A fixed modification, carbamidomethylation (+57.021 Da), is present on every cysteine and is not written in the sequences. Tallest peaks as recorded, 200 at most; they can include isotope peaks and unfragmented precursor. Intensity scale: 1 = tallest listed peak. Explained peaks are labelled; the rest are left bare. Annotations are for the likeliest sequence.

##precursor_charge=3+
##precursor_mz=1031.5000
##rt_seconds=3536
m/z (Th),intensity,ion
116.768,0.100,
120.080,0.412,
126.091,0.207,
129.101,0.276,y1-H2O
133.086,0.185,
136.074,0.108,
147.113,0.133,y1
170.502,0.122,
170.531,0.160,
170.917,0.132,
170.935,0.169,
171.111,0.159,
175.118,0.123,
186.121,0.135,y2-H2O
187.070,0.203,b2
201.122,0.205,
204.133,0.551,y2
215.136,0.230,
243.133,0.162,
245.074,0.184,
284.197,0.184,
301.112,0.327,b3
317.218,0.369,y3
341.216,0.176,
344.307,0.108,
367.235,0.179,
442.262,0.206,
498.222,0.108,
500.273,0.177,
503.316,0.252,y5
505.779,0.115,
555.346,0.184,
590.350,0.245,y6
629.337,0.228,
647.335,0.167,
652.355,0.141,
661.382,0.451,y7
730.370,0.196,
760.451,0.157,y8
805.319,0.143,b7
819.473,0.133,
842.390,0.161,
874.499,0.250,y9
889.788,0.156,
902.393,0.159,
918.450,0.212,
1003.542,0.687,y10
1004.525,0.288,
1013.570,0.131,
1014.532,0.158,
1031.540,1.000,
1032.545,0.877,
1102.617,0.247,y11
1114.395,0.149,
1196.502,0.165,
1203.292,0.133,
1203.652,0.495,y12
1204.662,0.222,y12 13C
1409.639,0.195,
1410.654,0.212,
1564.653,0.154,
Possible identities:
1. GENMMLEILVDAESDELTVENVASSVLGK - confident
Mods: none | Mass error: -5.1 ppm | Explained intensity: 36% | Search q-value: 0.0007 | Order not fixed by the main ion series: G1-E2, M4-E7, I8-L17, S25-V26

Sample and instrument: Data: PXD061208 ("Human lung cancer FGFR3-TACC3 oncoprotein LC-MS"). The sample comes from Homo sapiens. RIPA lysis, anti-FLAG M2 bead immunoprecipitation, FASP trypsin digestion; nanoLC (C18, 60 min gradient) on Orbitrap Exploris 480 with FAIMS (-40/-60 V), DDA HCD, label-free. Conditions of this sample: strain: A549; material: cell lysate immunoprecipitate; extract: anti-FLAG immunoprecipitation. Digestion enzyme: trypsin. Instrument used: Orbitrap Exploris 480. Fragmentation used: HCD.